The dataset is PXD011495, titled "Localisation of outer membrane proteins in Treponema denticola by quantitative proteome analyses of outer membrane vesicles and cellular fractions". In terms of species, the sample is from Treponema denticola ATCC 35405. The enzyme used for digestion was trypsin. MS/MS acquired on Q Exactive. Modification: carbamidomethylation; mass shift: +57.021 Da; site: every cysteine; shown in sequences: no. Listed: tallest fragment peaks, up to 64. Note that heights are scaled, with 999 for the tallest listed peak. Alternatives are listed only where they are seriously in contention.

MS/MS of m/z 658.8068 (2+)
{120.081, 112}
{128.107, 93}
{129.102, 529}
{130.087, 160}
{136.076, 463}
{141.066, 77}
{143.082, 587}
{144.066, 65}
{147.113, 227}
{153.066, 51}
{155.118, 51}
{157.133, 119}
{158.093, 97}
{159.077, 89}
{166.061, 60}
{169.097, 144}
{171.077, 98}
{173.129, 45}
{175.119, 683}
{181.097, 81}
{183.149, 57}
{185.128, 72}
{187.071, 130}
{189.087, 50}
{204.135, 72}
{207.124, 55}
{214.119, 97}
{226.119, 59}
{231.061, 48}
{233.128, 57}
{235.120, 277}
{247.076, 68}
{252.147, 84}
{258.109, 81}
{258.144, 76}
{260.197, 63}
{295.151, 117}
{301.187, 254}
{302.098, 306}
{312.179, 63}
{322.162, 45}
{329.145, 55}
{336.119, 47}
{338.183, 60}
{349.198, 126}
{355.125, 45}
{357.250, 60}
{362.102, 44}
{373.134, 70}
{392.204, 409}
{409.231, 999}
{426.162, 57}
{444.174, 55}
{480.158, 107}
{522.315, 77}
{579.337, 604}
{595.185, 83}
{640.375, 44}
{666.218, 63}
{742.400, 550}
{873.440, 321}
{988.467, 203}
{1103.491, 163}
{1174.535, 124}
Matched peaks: 136.076 [immonium Y] | 143.082 [b2] | 158.093 [y1-NH3] | 159.077 [internal AD-CO] | 175.119 [y1] | 187.071 [internal AD] | 207.124 [internal PH-CO] | 214.119 [b3] | 231.061 [internal DD] | 235.120 [internal PH] | 247.076 [internal DM] | 258.109 [internal AAD] | 295.151 [y2-NH3] | 302.098 [internal ADD] | 312.179 [y2] | 329.145 [b4] | 362.102 [internal DDM] | 373.134 [internal AADD] | 392.204 [y3-NH3] | 409.231 [y3] | 426.162 [b5-H2O] | 444.174 [b5] | 522.315 [y4] | 579.337 [y5] | 742.400 [y6] | 873.440 [y7] | 988.467 [y8] | 1103.491 [y9] | 1174.535 [y10]
Ranking:
1. AAADDMYGIPHR, 0.99
Modifications: none
Mass error: +0.9 ppm
Share of listed intensity explained: 67%
Cleavages seen: 10 of 11
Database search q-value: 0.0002
Organism: Treponema denticola
Neutral mass: 1315.599 Da